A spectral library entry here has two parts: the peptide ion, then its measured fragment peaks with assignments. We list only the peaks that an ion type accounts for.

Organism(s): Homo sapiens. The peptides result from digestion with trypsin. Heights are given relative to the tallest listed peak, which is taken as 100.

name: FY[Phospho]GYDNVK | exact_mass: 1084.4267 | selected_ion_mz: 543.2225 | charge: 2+
938.370 = 81 (y7)
840.255 = 10 (b6)
726.210 = 27 (b5)
695.334 = 100 (y6)
611.184 = 9 (b4)
464.121 = 15 (internal Y[Phospho]GY)
450.162 = 17 (internal GYDN)
391.104 = 35 (b2)
360.231 = 18 (y3)
Conf.: high, 99%